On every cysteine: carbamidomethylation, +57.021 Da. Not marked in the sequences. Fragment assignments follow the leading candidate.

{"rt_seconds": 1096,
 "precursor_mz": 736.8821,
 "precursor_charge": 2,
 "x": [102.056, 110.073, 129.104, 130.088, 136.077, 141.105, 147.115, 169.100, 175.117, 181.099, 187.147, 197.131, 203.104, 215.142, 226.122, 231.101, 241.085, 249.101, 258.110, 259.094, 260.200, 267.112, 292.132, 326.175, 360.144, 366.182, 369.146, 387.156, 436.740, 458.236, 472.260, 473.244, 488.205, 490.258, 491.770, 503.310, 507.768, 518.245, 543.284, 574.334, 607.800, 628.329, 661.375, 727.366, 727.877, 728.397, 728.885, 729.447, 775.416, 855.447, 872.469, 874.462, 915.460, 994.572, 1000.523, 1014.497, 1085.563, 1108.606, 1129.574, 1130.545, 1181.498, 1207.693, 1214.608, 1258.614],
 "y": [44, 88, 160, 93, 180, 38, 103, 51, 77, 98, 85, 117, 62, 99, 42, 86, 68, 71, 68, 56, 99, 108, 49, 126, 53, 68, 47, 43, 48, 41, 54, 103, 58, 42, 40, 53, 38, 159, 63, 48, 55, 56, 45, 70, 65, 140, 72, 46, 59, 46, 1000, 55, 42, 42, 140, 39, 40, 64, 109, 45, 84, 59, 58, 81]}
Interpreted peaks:
102.056,E immonium
175.117,y1
187.147,a2
197.131,b2-H2O
215.142,b2
326.175,b3-H2O
360.144,internal TEE
369.146,internal EEQ-H2O
387.156,internal EEQ
436.740,y8²⁺
488.205,internal TEEQ
491.770,y9-H2O²⁺
503.310,y4
574.334,y5
661.375,y6
727.877,prec-H2O²⁺
775.416,y7
855.447,y8-NH3
872.469,y8
1000.523,y9
1129.574,y10
1258.614,y11
Top candidate: ITEEQPNSATNLR (confidence 0.99)
Modifications: none
Formula: C60H101N19O24
Calculated monoisotopic mass: 1471.7267 Da
Explained intensity: 45%
Bonds covered: 9 of 12
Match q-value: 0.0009
From protein: Protein ELYS (AHCTF1, Q8WYP5)
Protein positions: 569-581
Organism: Homo sapiens
Neutral mass: 1471.750 Da

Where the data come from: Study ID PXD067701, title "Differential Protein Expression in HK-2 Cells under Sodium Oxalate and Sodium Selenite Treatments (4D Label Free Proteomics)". The analysed material came from Homo sapiens. Experimental condition: strain: HK-2; material: cells; treatment: sodium oxalate. Proteolytic enzyme: trypsin. For these measurements the instrument was Q Exactive and fragmentation was done by HCD.